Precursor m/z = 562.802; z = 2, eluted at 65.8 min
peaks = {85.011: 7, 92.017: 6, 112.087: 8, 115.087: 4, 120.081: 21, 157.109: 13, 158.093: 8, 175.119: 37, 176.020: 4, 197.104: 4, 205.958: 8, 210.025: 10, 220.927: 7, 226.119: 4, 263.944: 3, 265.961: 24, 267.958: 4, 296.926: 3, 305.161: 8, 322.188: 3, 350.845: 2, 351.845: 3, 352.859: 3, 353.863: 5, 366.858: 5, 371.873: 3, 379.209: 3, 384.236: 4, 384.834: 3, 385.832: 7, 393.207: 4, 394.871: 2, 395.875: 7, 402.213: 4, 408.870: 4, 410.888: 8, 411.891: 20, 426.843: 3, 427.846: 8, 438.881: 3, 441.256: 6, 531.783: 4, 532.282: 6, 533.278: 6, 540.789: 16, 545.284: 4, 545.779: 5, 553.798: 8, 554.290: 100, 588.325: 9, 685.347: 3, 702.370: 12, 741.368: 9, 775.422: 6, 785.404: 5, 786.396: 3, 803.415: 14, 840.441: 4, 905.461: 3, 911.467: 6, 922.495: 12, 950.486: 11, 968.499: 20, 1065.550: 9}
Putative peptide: RGAVGFNTFR
Probability correct: 0.99
Mods: none
Elemental formula: C50H77N17O13
Calculated mass: 1123.5887 Da
Explained intensity: 60%
Backbone bonds with an ion: 9 of 9
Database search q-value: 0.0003
Residues the ladder does not order: none
Interpreted peaks: precursor-NH3++ = 554.29, y1+ = 175.12, imm(F) = 120.08, y9+ = 968.50, b8+ = 803.42, y1-H2O+ = 157.11, a9+ = 922.50, b7+ = 702.37, b9+ = 950.49, y6+ = 741.37, b6+ = 588.33, y1-NH3+ = 158.09, y2-NH3+ = 305.16, precursor-H2O++ = 553.80, imm(R-NH3) = 112.09, y8+ = 911.47, a8+ = 775.42, b5+ = 441.26, b8-H2O+ = 785.40, b8-H2O++ = 393.21, b8++ = 402.21, y7+ = 840.44, b4+ = 384.24, b2-NH3+ = 197.10, y2+ = 322.19, b7-NH3+ = 685.35, b8-NH3+ = 786.40

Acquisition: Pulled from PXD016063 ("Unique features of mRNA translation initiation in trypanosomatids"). The study's record names Leishmania tarentolae and Trypanosoma cruzi strain CL Brener. The digestion used trypsin. MS/MS acquired on Q Exactive.